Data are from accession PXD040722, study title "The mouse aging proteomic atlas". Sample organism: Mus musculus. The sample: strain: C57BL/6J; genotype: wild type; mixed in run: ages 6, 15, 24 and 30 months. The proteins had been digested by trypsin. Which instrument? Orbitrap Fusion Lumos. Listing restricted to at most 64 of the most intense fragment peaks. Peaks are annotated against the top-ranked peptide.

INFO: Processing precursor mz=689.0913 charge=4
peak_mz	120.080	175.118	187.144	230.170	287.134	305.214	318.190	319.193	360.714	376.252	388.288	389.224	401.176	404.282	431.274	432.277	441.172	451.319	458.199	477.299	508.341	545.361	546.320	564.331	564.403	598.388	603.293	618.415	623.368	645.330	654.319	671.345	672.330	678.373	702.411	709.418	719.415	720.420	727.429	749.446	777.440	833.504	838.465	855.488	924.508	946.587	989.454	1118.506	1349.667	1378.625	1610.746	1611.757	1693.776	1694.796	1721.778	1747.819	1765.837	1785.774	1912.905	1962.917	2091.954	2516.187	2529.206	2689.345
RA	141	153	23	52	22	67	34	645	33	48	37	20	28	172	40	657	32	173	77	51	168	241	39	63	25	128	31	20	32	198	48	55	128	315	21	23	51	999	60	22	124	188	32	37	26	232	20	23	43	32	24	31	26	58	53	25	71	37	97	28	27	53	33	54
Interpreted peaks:
  678.373 b4
  451.319 y1
  120.080 F immonium
  598.388 y2
  777.440 b5
  1912.905 y13-CH4SO
  1765.837 y12-CH4SO
  305.214 whole tag
  564.331 b3
  727.429 y3
  1694.796 y11-CH4SO
  1721.778 b13-CH4SO
  477.299 b2
  376.252 b1
  546.320 b3-H2O
  1785.774 b13
  855.488 y4
  1378.625 b10-CH4SO
  838.465 y4-NH3
  1611.757 y10
  1962.917 b15-CH4SO
  2091.954 b16-CH4SO
  924.508 b6
  709.418 y3-H2O
  749.446 a5
Call: (tmtpro)-ATSNVFAM(ox)FDQSQIQEFK(tmtpro) + a calcium ion in place of two protons (+37.947 Da) (site open) - 90%
Observed mass: 2752.336 Da